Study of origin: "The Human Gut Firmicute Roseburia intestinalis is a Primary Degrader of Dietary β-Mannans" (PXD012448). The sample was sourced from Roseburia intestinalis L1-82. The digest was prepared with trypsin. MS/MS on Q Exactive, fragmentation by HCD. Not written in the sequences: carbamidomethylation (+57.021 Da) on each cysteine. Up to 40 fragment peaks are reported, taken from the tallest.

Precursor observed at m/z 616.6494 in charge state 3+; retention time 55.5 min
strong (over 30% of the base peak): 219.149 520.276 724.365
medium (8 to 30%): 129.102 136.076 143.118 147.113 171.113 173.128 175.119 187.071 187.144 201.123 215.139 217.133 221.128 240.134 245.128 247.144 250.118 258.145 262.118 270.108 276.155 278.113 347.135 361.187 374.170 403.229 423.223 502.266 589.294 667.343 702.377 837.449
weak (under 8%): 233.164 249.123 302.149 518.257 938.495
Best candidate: VFNYSLGETIGFPFEK
Chance of being right: 0.99
Error: +6.6 ppm
Share of listed intensity explained: 84%
Bond coverage: 10 of 15
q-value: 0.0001
Taxon: Roseburia intestinalis
Neutral mass: 1846.926 Da
Annotated peaks: [(147.113, "y(1)"), (276.155, "y(2)"), (423.223, "y(3)"), (520.276, "y(4)"), (667.343, "y(5)"), (837.449, "y(7)"), (938.495, "y(8)"), (247.144, "b(2)"), (361.187, "b(3)"), (724.365, "b(6)"), (129.102, "y(1)-H2O"), (258.145, "y(2)-H2O"), (502.266, "y(4)-H2O"), (219.149, "a(2)"), (143.118, "int. LG-CO"), (171.113, "int. LG"), (173.128, "int. SL-CO"), (187.071, "int. GE"), (187.144, "int. TI-CO"), (201.123, "int. SL"), (215.139, "int. TI"), (217.133, "int. FP-CO"), (245.128, "int. FP"), (250.118, "int. NY-CO"), (262.118, "int. FN"), (278.113, "int. NY"), (302.149, "int. GFP"), (374.170, "int. PFE"), (136.076, "imm(Y)")]